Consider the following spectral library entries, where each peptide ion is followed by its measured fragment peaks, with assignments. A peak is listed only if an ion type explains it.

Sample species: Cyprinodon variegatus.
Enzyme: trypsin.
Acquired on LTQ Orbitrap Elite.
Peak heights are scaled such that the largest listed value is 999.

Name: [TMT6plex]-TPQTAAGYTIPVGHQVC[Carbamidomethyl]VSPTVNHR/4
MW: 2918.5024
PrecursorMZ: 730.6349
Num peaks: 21
110.071 318 imm H
136.076 629 imm Y
167.093 208 int(GH-CO)
175.119 206 y1
195.087 227 int(GH)
230.170 179 tag ion
323.145 219 int(GHQ)
331.218 513 b1
391.208 165 int(PVGH)
519.267 346 int(PVGHQ)
556.327 493 b3
618.336 224 int(PVGHQV)
639.366 999 b4-H2O
657.375 488 b4
723.389 484 y6
728.413 290 b5
810.418 292 y7
856.471 474 b7
1120.580 159 b9
1168.590 673 y10
1296.635 233 y11
Probability: 0.99

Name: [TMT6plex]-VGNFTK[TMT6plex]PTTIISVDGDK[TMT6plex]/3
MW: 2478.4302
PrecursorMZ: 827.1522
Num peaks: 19
230.170 999 tag ion
301.244 143 a1
329.239 78 b1
376.276 367 y1
500.305 69 b3
548.324 315 y3
619.377 53 a4
647.372 62 b4
663.351 100 y4
748.417 119 b5
762.411 66 y5
849.450 281 y6
1075.614 81 y8
1105.675 239 b6
1374.761 127 y11
1376.826 312 a9
1404.821 479 b9
1517.906 177 b10
1630.988 98 b11
Probability: 0.99

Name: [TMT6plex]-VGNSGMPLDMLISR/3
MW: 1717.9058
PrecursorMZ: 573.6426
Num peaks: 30
104.053 336 imm M
175.119 105 y1
183.149 275 int(PL-CO)
211.144 132 int(PL)
230.170 291 tag ion
245.123 97 y2-NH3
247.075 124 int(DM)
262.151 79 y2
301.244 100 a1
326.171 458 int(PLD)
329.239 149 b1
360.159 155 int(LDM)
375.235 99 y3
386.261 148 b2
457.210 99 int(MPLD)
472.307 77 a3
488.320 97 y4
500.303 287 b3
559.339 143 a4
569.322 386 b4-H2O
587.336 347 b4
616.361 235 a5
619.359 358 y5
626.343 55 b5-H2O
644.356 999 b5
734.386 507 y6
747.403 389 a6
775.394 299 b6
847.472 351 y7
944.522 446 y8
Probability: 0.99